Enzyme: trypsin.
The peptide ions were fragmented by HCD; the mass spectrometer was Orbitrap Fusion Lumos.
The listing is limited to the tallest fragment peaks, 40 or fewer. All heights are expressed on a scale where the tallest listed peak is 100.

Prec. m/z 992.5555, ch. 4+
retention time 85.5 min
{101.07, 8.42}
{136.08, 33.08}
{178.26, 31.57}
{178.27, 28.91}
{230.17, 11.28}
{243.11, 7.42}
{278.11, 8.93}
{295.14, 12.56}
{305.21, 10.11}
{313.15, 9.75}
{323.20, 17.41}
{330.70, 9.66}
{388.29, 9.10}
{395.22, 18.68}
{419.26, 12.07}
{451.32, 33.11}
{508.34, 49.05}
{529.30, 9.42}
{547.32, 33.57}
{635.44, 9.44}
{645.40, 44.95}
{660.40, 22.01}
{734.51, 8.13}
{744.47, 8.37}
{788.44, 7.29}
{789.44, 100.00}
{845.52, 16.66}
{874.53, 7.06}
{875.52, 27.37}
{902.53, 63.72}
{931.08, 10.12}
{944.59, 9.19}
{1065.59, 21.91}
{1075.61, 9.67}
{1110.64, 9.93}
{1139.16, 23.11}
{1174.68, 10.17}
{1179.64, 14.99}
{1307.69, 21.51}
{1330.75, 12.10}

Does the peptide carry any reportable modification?
Yes, specifically a TMTpro tag on the N-terminus, a TMTpro tag on K18 and a TMTpro tag on K27.

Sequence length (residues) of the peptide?
Residues: 27.

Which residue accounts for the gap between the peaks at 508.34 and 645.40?
The step is 137.06; histidine (H) has residue mass 137.06 and matches it.

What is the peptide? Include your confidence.
[+304.2071]-NQLEIYNQPSQAGPFDIK[+304.2071]EIEVTVHGK[+304.2071]
How sure: almost certain, 99%

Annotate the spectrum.
101.07 [imm. Q] | 136.08 [imm. Y] | 243.11 [internal-NQ] | 278.11 [internal-YN] | 295.14 [internal-QPS-H2O] | 305.21 [cleaved tag] | 313.15 [internal-QPS] | 323.20 [y(3) 2+] | 419.26 [b(1)] | 451.32 [y(1)] | 508.34 [y(2)] | 529.30 [b(2)-H2O] | 547.32 [b(2)] | 645.40 [y(3)] | 660.40 [b(3)] | 744.47 [y(4)] | 789.44 [b(4)] | 845.52 [y(5)] | 874.53 [y(10) 2+] | 902.53 [b(5)] | 931.08 [y(11) 2+] | 944.59 [y(6)] | 1065.59 [b(6)] | 1110.64 [y(14) 2+] | 1139.16 [y(15) 2+] | 1174.68 [y(16) 2+] | 1179.64 [b(7)] | 1307.69 [b(8)] | 1330.75 [y(19) 2+]

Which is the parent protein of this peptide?
Dystrophin (Dmd, P11531), residues 2342 to 2368.

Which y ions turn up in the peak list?
y1, y2, y3, y4, y5, y6, y10, y11, y14, y15, y16 and y19.

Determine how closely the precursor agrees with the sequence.
We calculate m/z 992.5491, so the error is +6.5 ppm.

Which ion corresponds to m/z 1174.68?
Ion y(16) 2+ is the peak at m/z 1174.68: the last 16 residues (AGPFDIKEIEVTVHGK), charge 2+.